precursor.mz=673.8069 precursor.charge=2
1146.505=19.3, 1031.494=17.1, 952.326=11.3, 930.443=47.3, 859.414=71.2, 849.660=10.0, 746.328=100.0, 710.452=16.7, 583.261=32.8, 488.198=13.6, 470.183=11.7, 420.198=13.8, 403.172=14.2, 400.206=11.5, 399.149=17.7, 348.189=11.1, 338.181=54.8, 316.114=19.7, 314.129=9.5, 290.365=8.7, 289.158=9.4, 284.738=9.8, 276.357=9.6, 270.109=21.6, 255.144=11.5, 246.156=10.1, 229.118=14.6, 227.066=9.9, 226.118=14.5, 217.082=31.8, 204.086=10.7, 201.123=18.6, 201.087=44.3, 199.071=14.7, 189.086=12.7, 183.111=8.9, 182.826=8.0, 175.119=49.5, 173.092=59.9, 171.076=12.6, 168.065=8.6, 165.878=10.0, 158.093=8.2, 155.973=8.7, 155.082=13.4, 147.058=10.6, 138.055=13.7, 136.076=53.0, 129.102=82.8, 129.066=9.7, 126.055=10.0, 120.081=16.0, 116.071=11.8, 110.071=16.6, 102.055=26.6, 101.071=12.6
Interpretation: AEDTAIYYC[+71.0371]AR
ID confidence: 0.90
Elemental formula: C58H87N15O20S
Calculated mass: 1345.5973 Da
Mass error: +1.5 ppm
Bonds covered: 9 of 10
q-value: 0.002
Measured neutral mass: 1345.599 Da
Residues the ladder does not order: A1-E2
Fragment annotation:
immonium E	102.06
immonium Y	136.08
y1-NH3	158.09
a2	173.09
y1	175.12
int. DT-CO	189.09
int. DT-H2O	199.07
b2	201.09
int. DT	217.08
y2	246.16
b3	316.11
int. AIY	348.19
b4-H2O	399.15
y3-NH3	403.17
y3	420.20
b5-H2O	470.18
b5	488.20
y4	583.26
y5	746.33
y6	859.41
y7	930.44
y8	1031.49
y9	1146.51

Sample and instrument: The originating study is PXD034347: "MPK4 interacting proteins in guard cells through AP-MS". The sample was taken from Arabidopsis thaliana. Protease used: trypsin. Instrument and fragmentation method: Q Exactive, HCD.